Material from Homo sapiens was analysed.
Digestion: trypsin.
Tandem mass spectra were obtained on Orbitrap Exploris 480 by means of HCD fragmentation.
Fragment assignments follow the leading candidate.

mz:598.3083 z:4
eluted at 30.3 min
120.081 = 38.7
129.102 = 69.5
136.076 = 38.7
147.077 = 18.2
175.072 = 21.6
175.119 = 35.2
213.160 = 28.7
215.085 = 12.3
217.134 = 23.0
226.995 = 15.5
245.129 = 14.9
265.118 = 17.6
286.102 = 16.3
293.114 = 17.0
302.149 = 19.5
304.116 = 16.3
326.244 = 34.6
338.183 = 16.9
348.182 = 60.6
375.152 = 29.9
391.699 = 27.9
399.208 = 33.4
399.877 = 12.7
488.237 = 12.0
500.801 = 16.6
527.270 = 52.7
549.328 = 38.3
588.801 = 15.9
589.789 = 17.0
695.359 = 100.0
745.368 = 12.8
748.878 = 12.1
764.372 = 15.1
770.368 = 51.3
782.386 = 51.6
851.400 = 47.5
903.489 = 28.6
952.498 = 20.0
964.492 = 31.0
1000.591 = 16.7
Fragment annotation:
mz,ion
175.119,y1 +R
399.208,y3 +SH
527.270,y4 +Q
695.359,y6 +PA
348.182,y6^2
782.386,y7 +S
391.699,y7^2
952.498,y9 +GI
175.072,b2 +SS
304.116,b3 +E
375.152,b4 +A
488.237,b5 +I
745.368,b7 +KE
764.372,y7-18
286.102,b3-18
588.801,b11-18^2
147.077,a2
217.134,int. FP-28
245.129,int. FP
302.149,int. PFG
120.081,immonium F
Possible peptides:
#1 SSEAIKESSKFPFGISPAQSHR	99%
Modifications: none
Precursor error: +0.6 ppm
Explained intensity: 55%
Bond coverage: 11 of 21
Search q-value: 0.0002